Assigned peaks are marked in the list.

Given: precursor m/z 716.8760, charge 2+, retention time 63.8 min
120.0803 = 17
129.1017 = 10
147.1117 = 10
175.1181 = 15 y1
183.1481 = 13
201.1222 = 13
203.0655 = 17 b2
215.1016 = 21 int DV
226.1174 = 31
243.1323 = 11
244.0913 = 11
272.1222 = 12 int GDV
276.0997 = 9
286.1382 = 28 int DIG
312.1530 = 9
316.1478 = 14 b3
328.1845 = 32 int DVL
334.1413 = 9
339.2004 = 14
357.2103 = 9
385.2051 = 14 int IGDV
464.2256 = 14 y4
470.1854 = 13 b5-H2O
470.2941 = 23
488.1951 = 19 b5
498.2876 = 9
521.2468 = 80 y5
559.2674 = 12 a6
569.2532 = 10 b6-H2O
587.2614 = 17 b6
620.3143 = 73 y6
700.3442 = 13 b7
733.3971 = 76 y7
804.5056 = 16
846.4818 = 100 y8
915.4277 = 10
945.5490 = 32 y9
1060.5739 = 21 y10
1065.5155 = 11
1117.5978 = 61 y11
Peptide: SDIGDVLLVGGMTR, firm
Modifications: none
Calculated mass: 1431.7392 Da
Precursor mass error: -1.2 ppm
Share of listed intensity explained: 75%
Bond coverage: 10 of 13
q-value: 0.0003
Measured neutral mass: 1431.737 Da
Stretches of unproven order: S1-D2, G11-T13

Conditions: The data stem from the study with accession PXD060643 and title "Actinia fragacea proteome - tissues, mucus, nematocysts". Derived from Actinia fragacea. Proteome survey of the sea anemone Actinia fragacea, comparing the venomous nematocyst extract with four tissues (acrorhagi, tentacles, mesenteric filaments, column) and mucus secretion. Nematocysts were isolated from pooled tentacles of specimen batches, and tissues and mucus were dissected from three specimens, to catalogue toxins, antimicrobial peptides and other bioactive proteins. Conditions of this sample: extract: SDT buffer protein extract, trypsin digest. Proteins were digested with trypsin. The peptides were measured on Q Exactive HF.